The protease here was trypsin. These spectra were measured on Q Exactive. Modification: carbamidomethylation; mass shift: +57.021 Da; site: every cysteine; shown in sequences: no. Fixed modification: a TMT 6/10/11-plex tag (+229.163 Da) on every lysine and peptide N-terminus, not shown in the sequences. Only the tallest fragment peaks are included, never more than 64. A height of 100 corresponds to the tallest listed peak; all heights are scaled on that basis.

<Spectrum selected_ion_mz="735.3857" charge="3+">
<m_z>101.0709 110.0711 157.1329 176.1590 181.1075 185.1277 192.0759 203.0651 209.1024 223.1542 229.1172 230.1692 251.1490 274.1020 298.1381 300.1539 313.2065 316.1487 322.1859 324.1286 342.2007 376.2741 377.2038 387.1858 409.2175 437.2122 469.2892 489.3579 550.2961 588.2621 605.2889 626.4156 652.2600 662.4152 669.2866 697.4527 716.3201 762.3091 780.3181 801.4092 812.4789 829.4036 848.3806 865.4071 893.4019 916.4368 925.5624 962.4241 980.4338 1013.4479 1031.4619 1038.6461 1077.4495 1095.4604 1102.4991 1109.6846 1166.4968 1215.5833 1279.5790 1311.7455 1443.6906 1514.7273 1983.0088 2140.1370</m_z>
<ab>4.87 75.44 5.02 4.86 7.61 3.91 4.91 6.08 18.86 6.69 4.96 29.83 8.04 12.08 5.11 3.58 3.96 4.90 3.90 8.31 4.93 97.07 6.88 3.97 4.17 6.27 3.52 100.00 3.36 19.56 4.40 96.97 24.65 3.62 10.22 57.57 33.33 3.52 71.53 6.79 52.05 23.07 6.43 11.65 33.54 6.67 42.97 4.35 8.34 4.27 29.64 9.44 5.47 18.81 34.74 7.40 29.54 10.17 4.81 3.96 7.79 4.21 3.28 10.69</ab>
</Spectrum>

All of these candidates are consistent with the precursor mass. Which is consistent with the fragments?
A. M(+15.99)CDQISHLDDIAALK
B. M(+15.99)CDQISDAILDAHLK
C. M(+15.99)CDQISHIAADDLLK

B, i.e. M(+15.99)CDQISDAILDAHLK.

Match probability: 99%
Annotation: {"imm Q": 101.0709, "imm H": 110.0711, "internal-AI-CO": 157.1329, "internal-AH-CO": 181.1075, "internal-AI": 185.1277, "internal-SD": 203.0651, "internal-AH": 209.1024, "internal-HL-CO": 223.1542, "internal-LD": 229.1172, "tag ion": 230.1692, "internal-HL": 251.1490, "internal-SDA": 274.1020, "internal-ISD-H2O": 298.1381, "internal-DAI": 300.1539, "internal-ISD": 316.1487, "internal-AHL": 322.1859, "internal-DAH": 324.1286, "internal-ILD": 342.2007, "y_1": 376.2741, "b_1": 377.2038, "internal-ISDA": 387.1858, "internal-LDAH": 437.2122, "y_2": 489.3579, "b_3-CH4SO": 588.2621, "y_3": 626.4156, "b_3": 652.2600, "y_4": 697.4527, "b_4-CH4SO": 716.3201, "b_4-H2O": 762.3091, "b_4": 780.3181, "y_5": 812.4789, "b_5-CH4SO": 829.4036, "a_5": 865.4071, "b_5": 893.4019, "b_6-CH4SO": 916.4368, "y_6": 925.5624, "b_6-H2O": 962.4241, "b_6": 980.4338, "b_7-CH4SO": 1031.4619, "y_7": 1038.6461, "b_7-H2O": 1077.4495, "b_7": 1095.4604, "b_8-CH4SO": 1102.4991, "y_8": 1109.6846, "b_8": 1166.4968, "b_9-CH4SO": 1215.5833, "b_9": 1279.5790, "y_10": 1311.7455, "b_11-CH4SO": 1443.6906, "b_12-CH4SO": 1514.7273}